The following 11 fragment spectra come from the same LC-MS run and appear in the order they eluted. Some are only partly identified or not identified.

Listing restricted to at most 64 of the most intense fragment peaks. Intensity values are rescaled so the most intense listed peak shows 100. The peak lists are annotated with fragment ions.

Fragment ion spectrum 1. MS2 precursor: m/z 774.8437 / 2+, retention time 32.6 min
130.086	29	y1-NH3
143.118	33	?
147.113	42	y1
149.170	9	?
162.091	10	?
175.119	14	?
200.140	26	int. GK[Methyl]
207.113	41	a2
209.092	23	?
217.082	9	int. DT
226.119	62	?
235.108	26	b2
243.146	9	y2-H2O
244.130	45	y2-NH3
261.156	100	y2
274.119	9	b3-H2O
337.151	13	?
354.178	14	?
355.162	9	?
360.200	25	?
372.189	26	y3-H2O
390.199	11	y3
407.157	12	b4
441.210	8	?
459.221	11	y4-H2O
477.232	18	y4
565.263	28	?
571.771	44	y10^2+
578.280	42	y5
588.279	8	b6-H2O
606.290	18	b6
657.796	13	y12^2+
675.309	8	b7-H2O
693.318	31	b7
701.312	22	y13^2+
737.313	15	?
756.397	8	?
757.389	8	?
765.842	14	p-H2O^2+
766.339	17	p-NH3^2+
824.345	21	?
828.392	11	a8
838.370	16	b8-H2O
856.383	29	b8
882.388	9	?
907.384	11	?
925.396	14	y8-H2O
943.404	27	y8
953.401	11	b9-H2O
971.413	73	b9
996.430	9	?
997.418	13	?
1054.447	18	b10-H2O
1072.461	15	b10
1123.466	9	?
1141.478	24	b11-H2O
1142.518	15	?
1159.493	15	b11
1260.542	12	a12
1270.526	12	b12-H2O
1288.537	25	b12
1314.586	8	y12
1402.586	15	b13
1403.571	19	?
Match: FSGDGK[Methyl]SYDTSENK
ID confidence: good
Chemical formula: C65H97N17O27; Error: -0.7 ppm; Bond coverage: 11 of 13; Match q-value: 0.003; Taxon: Fusobacterium nucleatum

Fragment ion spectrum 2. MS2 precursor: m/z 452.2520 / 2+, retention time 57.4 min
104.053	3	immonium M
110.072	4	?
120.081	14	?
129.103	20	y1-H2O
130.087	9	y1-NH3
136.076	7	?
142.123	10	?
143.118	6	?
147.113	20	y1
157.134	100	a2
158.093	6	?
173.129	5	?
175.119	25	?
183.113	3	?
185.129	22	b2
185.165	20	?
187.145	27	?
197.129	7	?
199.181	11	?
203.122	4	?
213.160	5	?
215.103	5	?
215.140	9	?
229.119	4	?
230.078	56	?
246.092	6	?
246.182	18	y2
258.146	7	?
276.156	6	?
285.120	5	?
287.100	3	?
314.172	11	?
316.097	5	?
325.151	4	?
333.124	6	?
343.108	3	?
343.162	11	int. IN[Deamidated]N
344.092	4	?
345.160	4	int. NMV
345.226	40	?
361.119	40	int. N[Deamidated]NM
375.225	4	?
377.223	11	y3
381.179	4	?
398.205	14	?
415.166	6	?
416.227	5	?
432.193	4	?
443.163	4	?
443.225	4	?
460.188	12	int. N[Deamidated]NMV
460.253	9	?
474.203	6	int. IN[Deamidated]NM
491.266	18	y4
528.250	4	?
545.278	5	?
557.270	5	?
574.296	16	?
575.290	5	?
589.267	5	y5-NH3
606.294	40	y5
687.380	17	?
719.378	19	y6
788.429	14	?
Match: ALIN[Deamidated]NMVK
ID confidence: firm
Chemical formula: C39H70N10O12S; Error: -0.1 ppm; Bond coverage: 6 of 7; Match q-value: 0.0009; Taxon: Fusobacterium nucleatum

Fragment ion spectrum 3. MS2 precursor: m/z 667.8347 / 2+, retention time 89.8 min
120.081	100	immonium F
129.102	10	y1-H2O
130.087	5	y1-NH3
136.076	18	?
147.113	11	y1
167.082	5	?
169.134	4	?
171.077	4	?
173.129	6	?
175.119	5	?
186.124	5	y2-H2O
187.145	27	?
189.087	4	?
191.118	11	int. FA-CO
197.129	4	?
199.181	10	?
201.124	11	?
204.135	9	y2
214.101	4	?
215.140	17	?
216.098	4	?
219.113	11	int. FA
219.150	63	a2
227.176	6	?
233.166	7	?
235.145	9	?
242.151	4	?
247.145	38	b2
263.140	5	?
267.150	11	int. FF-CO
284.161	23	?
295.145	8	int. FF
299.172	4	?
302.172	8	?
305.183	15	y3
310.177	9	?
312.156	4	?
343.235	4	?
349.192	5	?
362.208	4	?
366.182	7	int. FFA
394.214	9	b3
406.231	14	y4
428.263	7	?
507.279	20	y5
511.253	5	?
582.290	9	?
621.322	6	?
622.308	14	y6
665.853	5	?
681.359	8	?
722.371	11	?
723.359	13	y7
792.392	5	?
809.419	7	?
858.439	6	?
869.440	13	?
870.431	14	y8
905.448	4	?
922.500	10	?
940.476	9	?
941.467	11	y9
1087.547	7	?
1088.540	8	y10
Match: VFFAFTN[Deamidated]TTTGK
ID confidence: good
Runners-up: VFFAFTNTTTGK via the M+1 peak, speculative
The extra dalton could be deamidation or an isotope peak.
Chemical formula: C63H91N13O19; Error: -0.4 ppm; Bond coverage: 10 of 11; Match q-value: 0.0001; Taxon: Fusobacterium nucleatum

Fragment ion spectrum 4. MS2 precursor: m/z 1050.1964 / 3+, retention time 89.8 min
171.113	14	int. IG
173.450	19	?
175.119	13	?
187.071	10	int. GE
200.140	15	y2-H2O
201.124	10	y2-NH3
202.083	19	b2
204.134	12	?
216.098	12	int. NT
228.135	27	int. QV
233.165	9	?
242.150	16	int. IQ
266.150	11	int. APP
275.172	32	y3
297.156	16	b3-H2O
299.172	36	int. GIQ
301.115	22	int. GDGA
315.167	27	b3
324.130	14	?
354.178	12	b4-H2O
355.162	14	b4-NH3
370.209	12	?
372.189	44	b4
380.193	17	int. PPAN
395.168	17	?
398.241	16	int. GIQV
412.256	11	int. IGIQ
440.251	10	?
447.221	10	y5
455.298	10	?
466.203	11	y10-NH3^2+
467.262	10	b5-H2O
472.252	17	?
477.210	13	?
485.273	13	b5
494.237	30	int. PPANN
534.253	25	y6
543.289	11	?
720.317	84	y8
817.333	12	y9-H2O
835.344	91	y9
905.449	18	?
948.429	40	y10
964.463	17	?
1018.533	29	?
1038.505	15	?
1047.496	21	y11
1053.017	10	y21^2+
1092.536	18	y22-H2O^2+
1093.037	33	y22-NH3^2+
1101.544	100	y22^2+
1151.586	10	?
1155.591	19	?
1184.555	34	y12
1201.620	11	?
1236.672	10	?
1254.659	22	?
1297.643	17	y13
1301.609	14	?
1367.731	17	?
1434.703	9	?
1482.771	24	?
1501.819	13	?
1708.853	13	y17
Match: NSIGIQVYAPPANNPNTVIHVIN[Deamidated]GESGDGAK via the M+1 peak
ID confidence: good
Chemical formula: C136H215N39O47; Bond coverage: 16 of 30; Taxon: Fusobacterium nucleatum

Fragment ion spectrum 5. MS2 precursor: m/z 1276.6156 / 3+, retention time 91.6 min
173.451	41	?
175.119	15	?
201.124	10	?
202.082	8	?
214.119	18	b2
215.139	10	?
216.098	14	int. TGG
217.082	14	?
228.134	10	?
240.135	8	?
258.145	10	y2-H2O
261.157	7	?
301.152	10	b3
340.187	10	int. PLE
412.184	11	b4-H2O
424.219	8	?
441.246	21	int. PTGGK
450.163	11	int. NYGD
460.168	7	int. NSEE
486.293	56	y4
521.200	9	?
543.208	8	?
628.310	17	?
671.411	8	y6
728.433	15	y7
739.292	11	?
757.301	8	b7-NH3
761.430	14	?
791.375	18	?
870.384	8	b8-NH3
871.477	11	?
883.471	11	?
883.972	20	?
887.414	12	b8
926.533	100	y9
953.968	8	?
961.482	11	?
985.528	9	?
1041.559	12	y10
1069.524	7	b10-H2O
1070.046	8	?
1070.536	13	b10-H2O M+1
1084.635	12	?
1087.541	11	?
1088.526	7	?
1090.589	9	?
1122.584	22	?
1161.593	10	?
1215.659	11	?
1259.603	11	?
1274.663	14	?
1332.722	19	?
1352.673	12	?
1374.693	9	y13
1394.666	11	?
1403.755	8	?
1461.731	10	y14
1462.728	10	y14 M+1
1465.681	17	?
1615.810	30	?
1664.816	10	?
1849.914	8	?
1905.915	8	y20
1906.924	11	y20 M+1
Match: VNSEETNITVANYGDITVGGGATTSGEFDPTGGKPLEK via the M+2 peak
ID confidence: fair
Runners-up: VNSEETNITVAN[Deamidated]YGDITVGGGATTSGEFDPTGGKPLEK via the M+1 peak, speculative
The extra dalton could be deamidation or an isotope peak.
Taxon: Fusobacterium nucleatum

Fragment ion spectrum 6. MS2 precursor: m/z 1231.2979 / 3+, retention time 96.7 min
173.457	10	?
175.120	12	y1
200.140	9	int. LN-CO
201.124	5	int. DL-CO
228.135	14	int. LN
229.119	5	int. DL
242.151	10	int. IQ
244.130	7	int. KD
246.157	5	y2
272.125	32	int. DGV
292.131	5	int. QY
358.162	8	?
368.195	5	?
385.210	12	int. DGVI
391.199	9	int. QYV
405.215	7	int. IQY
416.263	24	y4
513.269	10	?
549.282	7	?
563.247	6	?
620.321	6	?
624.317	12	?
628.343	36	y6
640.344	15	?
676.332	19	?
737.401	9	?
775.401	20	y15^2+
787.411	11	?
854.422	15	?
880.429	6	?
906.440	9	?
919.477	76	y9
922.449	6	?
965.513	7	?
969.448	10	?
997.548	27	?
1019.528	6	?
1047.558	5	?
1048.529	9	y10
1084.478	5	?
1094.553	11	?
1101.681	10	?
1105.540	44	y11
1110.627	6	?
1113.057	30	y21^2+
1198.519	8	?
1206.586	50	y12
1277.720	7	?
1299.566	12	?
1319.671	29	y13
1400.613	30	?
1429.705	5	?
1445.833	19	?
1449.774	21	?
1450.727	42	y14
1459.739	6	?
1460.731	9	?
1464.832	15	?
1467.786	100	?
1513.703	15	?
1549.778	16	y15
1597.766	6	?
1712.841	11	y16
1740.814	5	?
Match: LWKENPDLDLNKDGVIQYVMLTGEPGHPDAVAR via the M+1 peak
ID confidence: good
Chemical formula: C164H256N44O51S; Bond coverage: 13 of 32; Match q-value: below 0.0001; Taxon: Fusobacterium nucleatum

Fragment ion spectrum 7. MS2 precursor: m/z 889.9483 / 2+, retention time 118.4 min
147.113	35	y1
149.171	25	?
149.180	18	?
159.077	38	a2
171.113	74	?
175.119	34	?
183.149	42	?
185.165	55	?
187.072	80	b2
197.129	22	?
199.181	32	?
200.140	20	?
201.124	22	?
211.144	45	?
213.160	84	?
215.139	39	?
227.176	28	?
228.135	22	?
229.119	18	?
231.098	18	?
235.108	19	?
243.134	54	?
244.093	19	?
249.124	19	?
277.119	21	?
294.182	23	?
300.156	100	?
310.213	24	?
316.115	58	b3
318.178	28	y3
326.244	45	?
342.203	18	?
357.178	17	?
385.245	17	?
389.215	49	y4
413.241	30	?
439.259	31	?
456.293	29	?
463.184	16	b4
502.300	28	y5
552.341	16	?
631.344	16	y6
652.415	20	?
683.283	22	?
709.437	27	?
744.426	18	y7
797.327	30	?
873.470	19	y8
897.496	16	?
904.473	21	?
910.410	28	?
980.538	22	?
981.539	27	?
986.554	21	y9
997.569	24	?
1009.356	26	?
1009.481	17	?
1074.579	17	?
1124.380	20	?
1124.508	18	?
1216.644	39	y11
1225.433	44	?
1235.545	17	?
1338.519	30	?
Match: GEEFVTELELEIAGNK via the M+1 peak
ID confidence: firm
Chemical formula: C78H124N18O29; Bond coverage: 12 of 15; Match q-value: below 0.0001; Taxon: Fusobacterium nucleatum

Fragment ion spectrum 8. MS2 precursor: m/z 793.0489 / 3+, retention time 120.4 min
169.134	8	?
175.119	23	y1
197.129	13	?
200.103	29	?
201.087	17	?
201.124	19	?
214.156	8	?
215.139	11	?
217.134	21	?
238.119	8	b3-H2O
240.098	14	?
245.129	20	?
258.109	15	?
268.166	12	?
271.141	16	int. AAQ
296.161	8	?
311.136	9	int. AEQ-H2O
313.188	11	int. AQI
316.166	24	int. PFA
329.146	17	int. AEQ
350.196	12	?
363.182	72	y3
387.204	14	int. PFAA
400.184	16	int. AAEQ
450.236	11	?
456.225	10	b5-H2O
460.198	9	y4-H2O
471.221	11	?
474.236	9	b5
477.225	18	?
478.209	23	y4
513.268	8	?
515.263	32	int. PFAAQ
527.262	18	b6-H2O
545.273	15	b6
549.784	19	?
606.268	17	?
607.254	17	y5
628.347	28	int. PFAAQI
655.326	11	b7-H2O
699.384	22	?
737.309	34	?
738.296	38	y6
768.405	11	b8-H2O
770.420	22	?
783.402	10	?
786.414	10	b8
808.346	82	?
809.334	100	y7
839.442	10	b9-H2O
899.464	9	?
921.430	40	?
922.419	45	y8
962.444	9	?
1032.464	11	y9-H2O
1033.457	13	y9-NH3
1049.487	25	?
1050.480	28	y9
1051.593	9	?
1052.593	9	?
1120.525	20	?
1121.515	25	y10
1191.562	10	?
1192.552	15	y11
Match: GTPFAAQIAAEQAAQIAMEN[Deamidated]GMR
ID confidence: good
Chemical formula: C100H161N29O34S2; Error: +2.0 ppm; Bond coverage: 13 of 22; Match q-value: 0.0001; Taxon: Fusobacterium nucleatum

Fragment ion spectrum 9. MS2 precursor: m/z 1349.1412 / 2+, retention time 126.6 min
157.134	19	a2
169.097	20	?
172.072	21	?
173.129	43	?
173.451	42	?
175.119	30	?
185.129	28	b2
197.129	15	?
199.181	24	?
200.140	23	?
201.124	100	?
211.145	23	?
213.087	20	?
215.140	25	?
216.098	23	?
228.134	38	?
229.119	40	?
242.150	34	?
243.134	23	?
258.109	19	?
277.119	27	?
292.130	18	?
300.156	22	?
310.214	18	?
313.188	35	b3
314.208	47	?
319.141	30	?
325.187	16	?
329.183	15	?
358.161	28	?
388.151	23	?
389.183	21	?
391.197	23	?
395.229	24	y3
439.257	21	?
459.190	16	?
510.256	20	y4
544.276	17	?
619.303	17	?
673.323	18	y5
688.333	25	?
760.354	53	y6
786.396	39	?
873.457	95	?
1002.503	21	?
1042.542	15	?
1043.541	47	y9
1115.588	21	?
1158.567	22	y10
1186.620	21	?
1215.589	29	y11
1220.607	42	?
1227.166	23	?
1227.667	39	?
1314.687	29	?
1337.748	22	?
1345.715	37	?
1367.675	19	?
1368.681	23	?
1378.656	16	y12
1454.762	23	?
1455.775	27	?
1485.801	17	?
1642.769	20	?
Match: ALQFEAGELDMIYGN[Deamidated]GLISYDTFK via the M+1 peak
ID confidence: fair

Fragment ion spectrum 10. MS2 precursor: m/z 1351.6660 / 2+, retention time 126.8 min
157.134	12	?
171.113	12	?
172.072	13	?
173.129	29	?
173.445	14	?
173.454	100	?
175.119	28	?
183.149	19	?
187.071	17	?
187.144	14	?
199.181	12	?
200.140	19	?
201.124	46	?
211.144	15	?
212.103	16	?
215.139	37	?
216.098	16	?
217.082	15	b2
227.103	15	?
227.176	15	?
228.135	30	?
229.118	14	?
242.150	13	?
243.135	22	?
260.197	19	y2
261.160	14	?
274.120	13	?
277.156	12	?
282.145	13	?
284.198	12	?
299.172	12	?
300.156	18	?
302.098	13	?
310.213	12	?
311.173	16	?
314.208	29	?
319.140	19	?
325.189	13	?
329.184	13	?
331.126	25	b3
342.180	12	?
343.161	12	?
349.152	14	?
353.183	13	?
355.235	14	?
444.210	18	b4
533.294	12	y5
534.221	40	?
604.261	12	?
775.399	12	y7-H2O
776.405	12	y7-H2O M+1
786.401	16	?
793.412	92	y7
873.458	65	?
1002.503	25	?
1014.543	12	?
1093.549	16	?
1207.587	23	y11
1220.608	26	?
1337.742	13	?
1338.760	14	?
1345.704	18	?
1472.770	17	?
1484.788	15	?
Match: DTNIFATDAVIAYVN[Deamidated]GEIPYSADLK via the M+1 peak
ID confidence: tentative

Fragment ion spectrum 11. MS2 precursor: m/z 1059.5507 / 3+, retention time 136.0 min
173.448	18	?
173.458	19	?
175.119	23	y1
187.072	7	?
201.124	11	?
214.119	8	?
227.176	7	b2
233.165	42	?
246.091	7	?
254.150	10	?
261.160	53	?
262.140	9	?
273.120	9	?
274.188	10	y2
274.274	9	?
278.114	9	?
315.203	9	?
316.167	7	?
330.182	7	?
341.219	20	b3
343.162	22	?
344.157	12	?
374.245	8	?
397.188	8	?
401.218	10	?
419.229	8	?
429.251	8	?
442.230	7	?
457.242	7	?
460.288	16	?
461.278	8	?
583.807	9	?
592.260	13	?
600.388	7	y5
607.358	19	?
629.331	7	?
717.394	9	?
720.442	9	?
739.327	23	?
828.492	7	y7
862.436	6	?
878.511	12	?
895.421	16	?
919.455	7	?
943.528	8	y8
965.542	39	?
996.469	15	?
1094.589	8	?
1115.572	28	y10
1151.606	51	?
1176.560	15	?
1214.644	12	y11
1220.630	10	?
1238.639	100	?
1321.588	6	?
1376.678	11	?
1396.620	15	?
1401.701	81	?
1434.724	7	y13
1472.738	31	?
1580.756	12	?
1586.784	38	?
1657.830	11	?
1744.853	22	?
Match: ILNVPFAIADATTLTEAGYVGDDVENVLVR via the M+1 peak
ID confidence: fair
Runners-up: ILN[Deamidated]VPFAIADATTLTEAGYVGDDVENVLVR, speculative
The extra dalton could be deamidation or an isotope peak.
Taxon: Fusobacterium nucleatum

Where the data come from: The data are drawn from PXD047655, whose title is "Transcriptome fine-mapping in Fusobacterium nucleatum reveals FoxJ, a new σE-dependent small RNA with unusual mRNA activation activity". The material is from Fusobacterium nucleatum subsp. nucleatum ATCC 23726. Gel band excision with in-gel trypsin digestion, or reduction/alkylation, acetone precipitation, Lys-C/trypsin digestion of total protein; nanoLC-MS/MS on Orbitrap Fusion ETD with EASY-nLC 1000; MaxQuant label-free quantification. Digest: trypsin. Instrument: Orbitrap Fusion, HCD.